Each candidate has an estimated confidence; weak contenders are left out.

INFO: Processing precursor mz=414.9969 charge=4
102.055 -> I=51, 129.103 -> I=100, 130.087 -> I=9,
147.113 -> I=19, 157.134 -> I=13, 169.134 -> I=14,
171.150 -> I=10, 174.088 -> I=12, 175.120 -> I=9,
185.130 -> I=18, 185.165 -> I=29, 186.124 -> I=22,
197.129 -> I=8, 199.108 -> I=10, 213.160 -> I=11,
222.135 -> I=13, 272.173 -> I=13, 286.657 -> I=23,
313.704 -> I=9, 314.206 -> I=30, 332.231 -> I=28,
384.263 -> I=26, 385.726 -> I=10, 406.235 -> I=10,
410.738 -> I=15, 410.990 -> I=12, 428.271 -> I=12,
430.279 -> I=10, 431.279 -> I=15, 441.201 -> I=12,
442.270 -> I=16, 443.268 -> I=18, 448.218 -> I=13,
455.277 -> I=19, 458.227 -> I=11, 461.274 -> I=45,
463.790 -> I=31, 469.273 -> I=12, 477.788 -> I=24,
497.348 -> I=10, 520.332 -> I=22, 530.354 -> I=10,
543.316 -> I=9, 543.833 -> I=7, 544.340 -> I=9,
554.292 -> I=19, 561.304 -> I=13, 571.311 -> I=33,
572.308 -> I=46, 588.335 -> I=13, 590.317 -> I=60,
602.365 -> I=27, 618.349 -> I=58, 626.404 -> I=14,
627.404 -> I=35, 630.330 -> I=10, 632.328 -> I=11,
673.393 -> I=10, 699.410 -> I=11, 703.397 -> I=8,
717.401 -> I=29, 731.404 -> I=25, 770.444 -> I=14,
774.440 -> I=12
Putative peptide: KAEEIKLAAIEEGKK
Assignment confidence: 99%
Elemental formula: C73H129N19O24
Calculated monoisotopic mass: 1655.9458 Da
Mass error: +7.7 ppm
Explained intensity: 49%
Bonds covered: 9 of 14
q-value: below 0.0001
Organism: Methanococcus maripaludis
Neutral mass: 1655.958 Da
Order not fixed by the main ion series: K1-E4, L7-A8, G13-K14
Peak labels: 102.055 immonium E | 129.103 y1-H2O | 130.087 y1-NH3 | 147.113 y1 | 222.135 y4-H2O^2 | 286.657 y5-H2O^2 | 332.231 y3 | 384.263 KLAA internal | 410.738 precursor-NH3^4 | 410.990 precursor-NH3^4 iso1 | 441.201 b4-NH3 | 442.270 b8^2 | 443.268 y4-H2O | 458.227 b4 | 461.274 y4 | 469.273 b9-NH3^2 | 477.788 b9^2 | 543.316 a5 | 543.833 y10^2 | 544.340 y10^2 iso1 | 571.311 b5 | 572.308 y5-H2O | 590.317 y5 | 699.410 b6 | 703.397 y6 | 774.440 y7

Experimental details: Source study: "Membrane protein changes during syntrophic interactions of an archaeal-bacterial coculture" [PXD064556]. Organisms in this study: Nitratidesulfovibrio vulgaris str. Hildenborough and Methanococcus maripaludis S2. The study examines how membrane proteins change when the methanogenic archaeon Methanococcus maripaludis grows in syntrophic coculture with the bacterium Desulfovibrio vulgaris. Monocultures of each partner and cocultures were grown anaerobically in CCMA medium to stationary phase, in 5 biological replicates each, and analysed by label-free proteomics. Recorded for this sample: material: whole cells; medium: CCMA medium, anaerobic, 37 °C; time: stationary phase. Digestion enzyme: trypsin. Acquisition: HCD on Orbitrap Exploris 480.